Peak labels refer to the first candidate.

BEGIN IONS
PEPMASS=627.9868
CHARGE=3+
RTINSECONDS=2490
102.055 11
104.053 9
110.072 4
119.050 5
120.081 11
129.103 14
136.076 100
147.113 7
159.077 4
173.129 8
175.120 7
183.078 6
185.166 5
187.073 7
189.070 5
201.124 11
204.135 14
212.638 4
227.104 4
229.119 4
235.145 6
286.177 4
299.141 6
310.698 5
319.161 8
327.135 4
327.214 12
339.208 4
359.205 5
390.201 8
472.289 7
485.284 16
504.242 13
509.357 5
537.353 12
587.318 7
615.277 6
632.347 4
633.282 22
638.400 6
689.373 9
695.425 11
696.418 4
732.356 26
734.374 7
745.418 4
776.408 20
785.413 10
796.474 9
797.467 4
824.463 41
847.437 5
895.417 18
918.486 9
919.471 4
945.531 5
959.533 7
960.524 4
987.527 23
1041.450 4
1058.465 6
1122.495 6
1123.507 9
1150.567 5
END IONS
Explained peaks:
ion	m/z
y1	147.113
y2	204.135
y3	319.161
y4	390.201
y5	504.242
y6	633.282
y7	732.356
y8	895.417
b3	327.214
b4(2+)	212.638
b5	537.353
b6	638.400
b7	695.425
b8	824.463
b9	987.527
y1-H2O	129.103
y6-H2O	615.277
y9-NH3	1041.450
b6-H2O(2+)	310.698
b7-H2O(2+)	339.208
a5	509.357
a8	796.474
a9	959.533
internal TG	159.077
internal GE	187.073
internal VE-CO	201.124
internal VE	229.119
internal YY-CO	299.141
internal YY	327.135
imm. E	102.055
imm. Y	136.076
Proposed sequence: RGLPLTGEYYVENADGK
Chance of being right: 0.99
Modified residues: none; Formula: C83H128N22O28; Calculated monoisotopic mass: 1880.9268 Da; Error: +6.2 ppm; Cleavages seen: 14 of 16; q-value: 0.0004; From protein: BCL-6 corepressor (BCOR, Q6W2J9); Protein positions: 1375-1391; Taxon: Homo sapiens; Residues whose order the peaks leave open: R1-L3

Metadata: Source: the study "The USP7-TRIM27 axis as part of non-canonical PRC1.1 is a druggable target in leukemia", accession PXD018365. Organism: Homo sapiens. Sample conditions: strain: K562; genotype: expressing GFP-RING1B; treatment: vehicle (DMSO); extract: GFP-Trap pull-down. Protease: trypsin. The fragmentation method was HCD, and the measurements were made on Q Exactive.